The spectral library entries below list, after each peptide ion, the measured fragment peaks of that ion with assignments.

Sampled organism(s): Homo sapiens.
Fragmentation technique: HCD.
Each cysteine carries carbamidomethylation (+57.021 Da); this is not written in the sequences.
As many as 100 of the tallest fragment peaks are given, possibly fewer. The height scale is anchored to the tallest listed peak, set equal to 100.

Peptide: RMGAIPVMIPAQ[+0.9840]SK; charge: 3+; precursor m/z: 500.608
971.524[4] y9
941.545[4]
874.466[8] y8
856.451[40] b8
828.458[11] a8
788.410[18]
787.407[16]
775.403[29] y7
725.409[39] b7
708.015[3]
697.412[13] a7
687.373[4]
644.364[17] y6
622.319[3]
601.328[3]
531.276[100] y5
529.290[92] b5
513.264[3] y5-18
513.100[3]
488.246[24]
486.267[4] y9^2+
434.222[3] y4
416.207[24] b4
403.180[3]
385.169[4] internal PAQ[+0.9840]S
363.187[3] y3
345.176[8] b3
328.169[4] internal PVM
313.675[16] b6^2+
298.138[15] internal PAQ[+0.9840]
272.174[4]
266.141[10] y5^2+
260.105[3] internal MGA
244.164[2]
234.143[11] y2
217.136[3]
214.861[2]
213.158[4]
197.128[12] internal PV
193.856[2]
192.902[2]
185.164[10]
175.118[2]
169.133[14] internal PV-28
169.097[9] internal PA
159.091[9]
158.359[1]
157.096[1]
156.907[1]
148.678[1]
147.112[2] y1
141.103[1] internal PA-28
136.076[2]
133.086[3]
130.051[1]
129.102[5] y1-18
120.081[4]
Confidence in the match: very strong, 99%